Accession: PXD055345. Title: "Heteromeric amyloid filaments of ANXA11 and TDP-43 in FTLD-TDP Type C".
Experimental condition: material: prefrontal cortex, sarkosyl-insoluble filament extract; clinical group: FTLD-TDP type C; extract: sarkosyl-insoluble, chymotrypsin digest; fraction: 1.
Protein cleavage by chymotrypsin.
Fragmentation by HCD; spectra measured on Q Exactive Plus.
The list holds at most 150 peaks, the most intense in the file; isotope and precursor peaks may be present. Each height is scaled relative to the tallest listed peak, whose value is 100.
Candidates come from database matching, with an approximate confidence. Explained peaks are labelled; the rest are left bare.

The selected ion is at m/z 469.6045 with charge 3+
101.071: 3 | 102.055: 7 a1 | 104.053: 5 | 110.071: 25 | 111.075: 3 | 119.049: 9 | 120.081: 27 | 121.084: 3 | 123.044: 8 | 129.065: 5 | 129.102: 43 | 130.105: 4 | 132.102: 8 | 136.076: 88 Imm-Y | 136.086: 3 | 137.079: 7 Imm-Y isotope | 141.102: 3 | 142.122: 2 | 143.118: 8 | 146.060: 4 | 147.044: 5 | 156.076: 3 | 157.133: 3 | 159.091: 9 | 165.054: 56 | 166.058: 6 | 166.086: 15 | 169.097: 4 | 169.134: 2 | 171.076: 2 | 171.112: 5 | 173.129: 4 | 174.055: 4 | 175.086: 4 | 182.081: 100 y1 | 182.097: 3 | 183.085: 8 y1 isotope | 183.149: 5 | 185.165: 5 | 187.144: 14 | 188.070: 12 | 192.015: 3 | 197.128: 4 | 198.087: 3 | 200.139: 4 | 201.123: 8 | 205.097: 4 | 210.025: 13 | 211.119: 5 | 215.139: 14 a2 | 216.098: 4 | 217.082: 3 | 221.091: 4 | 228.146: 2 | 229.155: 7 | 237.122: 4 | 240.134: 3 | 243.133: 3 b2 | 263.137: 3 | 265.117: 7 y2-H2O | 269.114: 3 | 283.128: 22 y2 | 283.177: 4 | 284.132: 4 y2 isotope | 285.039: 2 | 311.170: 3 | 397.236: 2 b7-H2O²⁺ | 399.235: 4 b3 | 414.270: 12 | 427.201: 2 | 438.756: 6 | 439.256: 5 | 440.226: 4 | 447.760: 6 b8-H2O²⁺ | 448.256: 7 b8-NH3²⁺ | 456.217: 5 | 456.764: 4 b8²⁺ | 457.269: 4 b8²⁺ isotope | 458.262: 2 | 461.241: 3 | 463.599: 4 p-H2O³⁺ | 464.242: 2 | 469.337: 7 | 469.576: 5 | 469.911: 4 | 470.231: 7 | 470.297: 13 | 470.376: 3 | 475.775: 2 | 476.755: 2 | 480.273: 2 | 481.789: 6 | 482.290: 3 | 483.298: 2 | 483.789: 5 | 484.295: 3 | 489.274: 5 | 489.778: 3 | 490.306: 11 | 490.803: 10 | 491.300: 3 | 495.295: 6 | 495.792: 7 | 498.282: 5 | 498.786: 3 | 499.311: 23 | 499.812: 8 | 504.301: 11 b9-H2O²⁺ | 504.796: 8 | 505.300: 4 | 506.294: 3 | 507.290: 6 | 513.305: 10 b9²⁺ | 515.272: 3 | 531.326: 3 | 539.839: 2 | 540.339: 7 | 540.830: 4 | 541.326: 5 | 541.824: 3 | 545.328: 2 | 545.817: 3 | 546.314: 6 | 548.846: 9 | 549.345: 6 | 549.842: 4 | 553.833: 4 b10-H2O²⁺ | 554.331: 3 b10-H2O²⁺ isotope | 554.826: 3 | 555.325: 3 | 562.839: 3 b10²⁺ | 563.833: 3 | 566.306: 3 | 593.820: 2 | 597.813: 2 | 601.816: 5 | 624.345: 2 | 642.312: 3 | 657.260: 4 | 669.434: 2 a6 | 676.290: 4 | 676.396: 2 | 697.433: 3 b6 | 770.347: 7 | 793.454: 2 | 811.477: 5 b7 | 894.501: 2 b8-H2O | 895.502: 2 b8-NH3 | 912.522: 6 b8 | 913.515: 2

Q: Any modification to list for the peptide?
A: No reportable modification.

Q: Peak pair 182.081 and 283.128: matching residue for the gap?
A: gap=101.047; residue=threonine (T); residue mass=101.048

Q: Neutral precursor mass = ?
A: 1405.792 Da, obtained as 3 × (m/z − 1.00728).

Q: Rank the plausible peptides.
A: ELRKGINTLVTY
Chance of being right: 99%